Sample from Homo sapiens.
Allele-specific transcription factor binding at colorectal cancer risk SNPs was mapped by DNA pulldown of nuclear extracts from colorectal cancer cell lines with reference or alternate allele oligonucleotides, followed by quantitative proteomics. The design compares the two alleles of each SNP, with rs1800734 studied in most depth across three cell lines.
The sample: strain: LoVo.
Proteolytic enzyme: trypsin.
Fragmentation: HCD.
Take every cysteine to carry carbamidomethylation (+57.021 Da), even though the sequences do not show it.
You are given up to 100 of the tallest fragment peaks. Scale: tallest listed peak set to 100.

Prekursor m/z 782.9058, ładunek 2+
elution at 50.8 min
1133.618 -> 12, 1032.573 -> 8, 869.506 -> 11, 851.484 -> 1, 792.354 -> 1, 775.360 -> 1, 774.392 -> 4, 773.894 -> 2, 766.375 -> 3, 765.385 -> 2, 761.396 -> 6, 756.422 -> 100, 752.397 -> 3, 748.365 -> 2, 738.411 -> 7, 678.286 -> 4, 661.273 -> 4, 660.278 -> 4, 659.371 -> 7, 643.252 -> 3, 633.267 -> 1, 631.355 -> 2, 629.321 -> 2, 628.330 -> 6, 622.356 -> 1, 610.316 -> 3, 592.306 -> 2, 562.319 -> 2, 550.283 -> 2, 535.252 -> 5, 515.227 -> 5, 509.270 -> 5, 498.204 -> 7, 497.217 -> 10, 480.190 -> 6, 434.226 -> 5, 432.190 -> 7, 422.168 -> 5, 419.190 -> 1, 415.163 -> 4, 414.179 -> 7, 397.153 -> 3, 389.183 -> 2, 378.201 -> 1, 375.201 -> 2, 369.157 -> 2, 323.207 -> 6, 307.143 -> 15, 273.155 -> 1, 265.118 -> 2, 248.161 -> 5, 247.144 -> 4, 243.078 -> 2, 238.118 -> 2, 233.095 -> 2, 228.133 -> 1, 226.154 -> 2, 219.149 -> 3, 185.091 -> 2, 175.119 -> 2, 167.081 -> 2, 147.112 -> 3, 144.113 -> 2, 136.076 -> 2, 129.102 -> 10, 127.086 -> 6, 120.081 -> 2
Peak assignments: y1 +K = 147.11, y2 +T = 248.16, y4 +GE = 434.23, y5 +K = 562.32, y6 +P = 659.37, y7 +P = 756.42, y8 +I = 869.51, y9 +Y = 1032.57, y10 +T = 1133.62, y11^2 +K = 631.36, b3 +[Carbamyl]-Q[Deamidated]MK = 432.19, y1-H2O = 129.10, y7-H2O = 738.41, y11-H2O^2 = 622.36, b3-H2O = 414.18, b3-NH3 = 415.16, b4-H2O = 515.23, b5-H2O = 678.29, b6-NH3 = 792.35, p-H2O^2 = 773.89, p-NH3^2 = 774.39, int(PK) = 226.15, int(TY) = 265.12, int(PPK) = 323.21, int(TYI) = 378.20, int(PPKGE) = 509.27, int(PPKGET) = 610.32, Y immonium = 136.08
Ranking:
1. [Carbamyl]-Q[Deamidated]MKTYIPPKGETK, very strong
Mods: carbamylation on the N-terminus and deamidation on Q1
Calculated monoisotopic mass: 1563.7967 Da
Error: +0.2 ppm
Matched intensity: 63%
Protein match: High mobility group protein B1-like 1 (HMGB1P1, B2RPK0)
Organism: Homo sapiens
Observed mass: 1563.797 Da